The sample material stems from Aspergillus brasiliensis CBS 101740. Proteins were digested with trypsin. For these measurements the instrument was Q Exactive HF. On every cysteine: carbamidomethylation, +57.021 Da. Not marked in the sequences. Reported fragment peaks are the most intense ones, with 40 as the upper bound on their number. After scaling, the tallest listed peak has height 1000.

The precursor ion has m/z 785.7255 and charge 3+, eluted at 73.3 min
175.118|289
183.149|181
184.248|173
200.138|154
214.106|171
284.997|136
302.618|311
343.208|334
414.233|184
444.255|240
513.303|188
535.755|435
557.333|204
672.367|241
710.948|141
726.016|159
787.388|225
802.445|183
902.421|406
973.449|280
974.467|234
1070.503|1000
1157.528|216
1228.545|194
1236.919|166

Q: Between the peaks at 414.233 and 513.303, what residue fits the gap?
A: gap=99.070; residue=valine (V); residue mass=99.068

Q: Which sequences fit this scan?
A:
* TALQVVTELGDASPADDDITPAR (confidence 0.99)

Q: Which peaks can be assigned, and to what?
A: y1 (175.12), y3 (343.21), b4 (414.23), y4 (444.26), b5 (513.30), y10 2+ (535.76), y5 (557.33), y6 (672.37), y7 (787.39), y8 (902.42), y9 (973.45), y10 (1070.50), y11 (1157.53)

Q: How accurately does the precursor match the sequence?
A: By calculation the m/z is 785.7273, which means an error of -2.3 ppm.

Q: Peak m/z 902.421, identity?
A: The ion y8 accounts for m/z 902.421: the last 8 residues (DDDITPAR), charge 1+.

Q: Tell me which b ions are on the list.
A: b4 and b5.

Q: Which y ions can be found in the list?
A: y1, y3, y4, y5, y6, y7, y8, y9, y10 and y11.